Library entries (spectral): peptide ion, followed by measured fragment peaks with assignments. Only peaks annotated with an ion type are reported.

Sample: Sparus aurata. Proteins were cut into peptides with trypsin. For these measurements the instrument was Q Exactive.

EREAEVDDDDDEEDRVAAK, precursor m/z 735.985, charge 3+
200.138 37 y2-H2O
218.148 64 y2
231.060 29 internal DD
272.681 17 y5^2
289.185 16 y3
346.085 23 internal DDD
388.254 15 y4
415.188 22 b3
459.237 59 y8^2
486.228 24 b4
516.750 35 y9^2
544.353 18 y5
574.264 37 y10^2
615.271 79 b5
631.776 27 y11^2
659.380 20 y6
689.287 28 y12^2
692.969 29 y18^3
696.326 19 b6-H2O
714.334 52 b6
729.978 29 precursor-H2O^3
730.310 74 precursor-NH3^3
788.421 39 y7
829.367 71 b7
900.840 20 b15-H2O^2
909.840 22 b15^2
910.345 36 b15^2 M+1
917.466 16 y8
918.463 16 y8 M+1
944.391 47 b8
959.377 20 b16^2
994.895 100 b17^2
1021.912 20 b18-NH3^2
1030.414 91 b18^2
1032.493 27 y9
1059.415 37 b9
1147.520 20 y10
1174.447 43 b10
1289.467 23 b11
1662.576 19 b14
Chance of being right: 98%

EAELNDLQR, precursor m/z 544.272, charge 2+
84.045 23 Imm-E-H2O
86.097 100 Imm-L/I
87.056 4 Imm-N
88.039 4 Imm-D
101.071 13 Imm-Q
102.055 52 a1
158.092 4 y1-NH3
173.091 40 a2
175.118 31 y1
183.076 38 b2-H2O
201.086 25 b2
215.138 11 internal EL-CO
225.122 7 internal EL-H2O
228.133 4 internal LN
230.076 4 internal ND
243.133 4 internal EL
286.150 9 y2-NH3
303.176 18 y2
312.117 20 b3-H2O
330.127 12 b3
343.159 4 internal LND
416.259 30 y3
531.286 33 y4
628.301 12 y5-NH3
645.328 69 y5
741.385 5 y6-NH3
758.411 39 y6
869.442 5 y7-H2O
887.453 20 y7
Chance of being right: 99%

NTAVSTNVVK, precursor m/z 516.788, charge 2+
72.081 100 Imm-V
74.060 22 Imm-T
84.081 18 Imm-K-NH3
87.055 14 a1
129.101 26 y1-H2O
130.085 9 y1-NH3
147.112 18 y1
188.102 21 a2
198.086 8 b2-H2O
216.096 31 b2
246.179 6 y2
269.122 7 b3-H2O
287.132 9 b3
402.195 8 internal VSTN
647.367 20 y6
746.434 14 y7
817.471 13 y8
Chance of being right: 99%